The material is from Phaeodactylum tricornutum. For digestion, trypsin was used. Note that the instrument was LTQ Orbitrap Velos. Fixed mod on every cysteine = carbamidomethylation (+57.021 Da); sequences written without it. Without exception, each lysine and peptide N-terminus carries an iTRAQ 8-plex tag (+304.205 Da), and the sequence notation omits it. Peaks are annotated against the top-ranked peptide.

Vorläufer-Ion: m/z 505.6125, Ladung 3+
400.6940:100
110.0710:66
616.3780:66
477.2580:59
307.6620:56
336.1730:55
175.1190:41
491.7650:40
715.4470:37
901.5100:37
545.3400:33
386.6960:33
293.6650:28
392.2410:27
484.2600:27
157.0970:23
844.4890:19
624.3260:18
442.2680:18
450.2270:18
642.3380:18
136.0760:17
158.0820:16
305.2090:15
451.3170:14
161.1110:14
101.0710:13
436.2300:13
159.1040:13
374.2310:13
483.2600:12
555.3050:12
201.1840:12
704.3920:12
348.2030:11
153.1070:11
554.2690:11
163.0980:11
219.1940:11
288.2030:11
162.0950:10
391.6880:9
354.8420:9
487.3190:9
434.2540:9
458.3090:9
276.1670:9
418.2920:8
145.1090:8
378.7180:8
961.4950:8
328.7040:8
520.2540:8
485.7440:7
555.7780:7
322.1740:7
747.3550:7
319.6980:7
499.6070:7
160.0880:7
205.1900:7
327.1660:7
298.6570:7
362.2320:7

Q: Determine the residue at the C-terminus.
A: Arginine (R).

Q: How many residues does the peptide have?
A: 12 residues long.

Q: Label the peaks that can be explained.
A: [(175.1190, "y1"), (458.3090, "y4"), (545.3400, "y5"), (616.3780, "y6"), (715.4470, "y7"), (844.4890, "y8"), (901.5100, "y9"), (362.2320, "b1"), (477.2580, "b2"), (307.6620, "b3(2+)"), (336.1730, "b4(2+)"), (400.6940, "b5(2+)"), (450.2270, "b6(2+)"), (485.7440, "b7(2+)"), (298.6570, "b3-H2O(2+)"), (327.1660, "b4-H2O(2+)"), (391.6880, "b5-H2O(2+)"), (520.2540, "b8-H2O(2+)"), (555.7780, "b9-H2O(2+)"), (499.6070, "precursor-H2O(3+)"), (110.0710, "immonium H")]

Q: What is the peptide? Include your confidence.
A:
  GN[Deamidated]HGEVASALVR: 99%

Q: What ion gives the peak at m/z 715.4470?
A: Peak at m/z 715.4470, assigned y7: the last 7 residues (VASALVR), charge 1+.